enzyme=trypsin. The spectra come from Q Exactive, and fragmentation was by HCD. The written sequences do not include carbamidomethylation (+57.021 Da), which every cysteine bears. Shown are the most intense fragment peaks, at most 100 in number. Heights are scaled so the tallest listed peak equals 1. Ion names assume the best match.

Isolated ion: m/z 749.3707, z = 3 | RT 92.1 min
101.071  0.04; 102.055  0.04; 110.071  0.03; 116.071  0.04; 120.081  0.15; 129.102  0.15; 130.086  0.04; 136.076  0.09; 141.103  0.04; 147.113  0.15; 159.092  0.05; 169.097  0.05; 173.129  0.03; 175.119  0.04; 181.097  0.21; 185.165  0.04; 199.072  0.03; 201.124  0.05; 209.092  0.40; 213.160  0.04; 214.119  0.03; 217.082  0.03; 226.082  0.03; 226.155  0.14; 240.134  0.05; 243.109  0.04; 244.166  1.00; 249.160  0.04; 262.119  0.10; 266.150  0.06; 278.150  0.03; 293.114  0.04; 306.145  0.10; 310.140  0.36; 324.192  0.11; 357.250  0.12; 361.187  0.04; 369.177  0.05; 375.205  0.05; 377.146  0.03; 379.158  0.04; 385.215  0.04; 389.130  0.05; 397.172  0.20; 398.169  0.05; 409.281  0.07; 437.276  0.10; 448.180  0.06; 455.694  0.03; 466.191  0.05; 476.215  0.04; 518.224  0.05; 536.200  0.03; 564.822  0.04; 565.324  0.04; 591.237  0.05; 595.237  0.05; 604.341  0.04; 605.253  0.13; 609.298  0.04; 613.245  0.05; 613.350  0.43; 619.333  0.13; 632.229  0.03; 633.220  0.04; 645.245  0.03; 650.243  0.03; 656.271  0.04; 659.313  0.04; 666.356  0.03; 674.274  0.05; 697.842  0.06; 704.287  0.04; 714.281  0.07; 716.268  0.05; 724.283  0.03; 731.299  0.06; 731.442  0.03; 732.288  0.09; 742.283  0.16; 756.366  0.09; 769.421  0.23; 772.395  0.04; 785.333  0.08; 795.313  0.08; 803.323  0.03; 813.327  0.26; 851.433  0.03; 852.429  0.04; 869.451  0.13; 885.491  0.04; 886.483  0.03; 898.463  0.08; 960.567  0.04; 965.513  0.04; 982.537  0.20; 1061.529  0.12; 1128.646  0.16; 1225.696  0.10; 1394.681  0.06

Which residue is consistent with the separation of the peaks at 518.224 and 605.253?
gap=87.029; residue=serine (S); residue mass=87.032

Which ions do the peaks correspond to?
Imm-Q 101.07, Imm-E 102.06, Imm-F 120.08, y1-H2O+ 129.10, y1-NH3+ 130.09, y1+ 147.11, a2+ 181.10, b2+ 209.09, y2-H2O+ 226.16, y2+ 244.17, APP internal 266.15, a3+ 278.15, b3+ 306.15, PPD internal 310.14, y3+ 357.25, NFI internal 375.21, PPDS internal 397.17, b5+ 518.22, y10++ 564.82, y10++ M+1 565.32, y11-H2O++ 604.34, b6+ 605.25, PPATQN internal 609.30, PPDSSE internal 613.25, y11++ 613.35, PATQNF internal 659.31, b7-H2O+ 674.27, y6+ 731.44, b8-H2O+ 803.32, y10+ 1128.65, y11+ 1225.70

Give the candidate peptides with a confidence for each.
[Gln->pyro-Glu]-QPPPDSSEEAPPATQNFIIPK
ID confidence: secure
Next best: none

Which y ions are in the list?
y1, y2, y3, y6, y10 and y11.

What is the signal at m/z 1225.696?
m/z 1225.696 is identified as y11+, representing the last 11 residues (PPATQNFIIPK), charge 1+.